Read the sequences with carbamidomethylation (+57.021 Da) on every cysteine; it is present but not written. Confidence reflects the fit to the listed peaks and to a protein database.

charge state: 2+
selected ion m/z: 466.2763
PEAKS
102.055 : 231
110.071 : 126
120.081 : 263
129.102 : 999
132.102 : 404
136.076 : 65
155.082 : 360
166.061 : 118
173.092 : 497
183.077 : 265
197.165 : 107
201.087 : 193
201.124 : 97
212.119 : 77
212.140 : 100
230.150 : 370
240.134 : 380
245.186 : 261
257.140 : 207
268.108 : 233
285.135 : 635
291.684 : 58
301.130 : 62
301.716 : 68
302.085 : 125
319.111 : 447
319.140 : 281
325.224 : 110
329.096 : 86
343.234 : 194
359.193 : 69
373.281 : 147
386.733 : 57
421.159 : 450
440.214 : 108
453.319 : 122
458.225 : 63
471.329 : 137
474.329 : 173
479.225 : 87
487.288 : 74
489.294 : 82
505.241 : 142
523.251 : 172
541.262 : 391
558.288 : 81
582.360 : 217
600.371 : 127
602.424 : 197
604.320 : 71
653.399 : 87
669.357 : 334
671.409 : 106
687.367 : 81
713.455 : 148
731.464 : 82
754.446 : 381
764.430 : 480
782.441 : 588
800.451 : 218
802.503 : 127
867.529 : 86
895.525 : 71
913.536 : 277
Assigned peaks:
- y1+, 132.102
- y2+, 245.186
- y3+, 373.281
- y4+, 474.329
- y5+, 602.424
- y5++, 301.716
- y6+, 731.464
- y7+, 802.503
- b2+, 201.087
- b4+, 458.225
- b6+, 687.367
- b7+, 800.451
- y6-H2O+, 713.455
- b2-H2O+, 183.077
- b4-H2O+, 440.214
- b5-H2O+, 541.262
- b6-H2O+, 669.357
- b7-H2O+, 782.441
- a1+, 102.055
- a2+, 173.092
- internal-TKL-H2O, 325.224
- internal-TKL, 343.234
- internal-EKT, 359.193
- internal-KTKL, 471.329
- internal-EKTK, 487.288
Interpretation: EAEKTKLL (high)
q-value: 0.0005 | Observed mass: 930.538 Da | Termini: one end was not made by the enzyme | Order not fixed by the main ion series: none

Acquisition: The analysed material came from Caenorhabditis elegans. Meiotic nuclei isolated from young adults; anti-HA immunoprecipitation of SYP-4::HA, SDS-PAGE, in-gel trypsin or chymotrypsin digestion; nanoLC C18 (HSS T3) coupled to Orbitrap Fusion Lumos, positive mode, data-dependent MS/MS; Mascot search with phospho (STY). Conditions of this sample: strain: syp-4::ha(ie29); gfp::cosa-1(meIs8); genotype: HA-tagged SYP-4, GFP-tagged COSA-1; material: meiotic nuclei from germline; time: young adult (48 hours after L1); medium: peptone-enriched nematode growth medium with E. coli OP50; treatment: bait: anti-HA antibody (SYP-4::HA); extract: anti-HA immunoprecipitation, in-gel digestion. Enzymatic digestion was performed using chymotrypsin.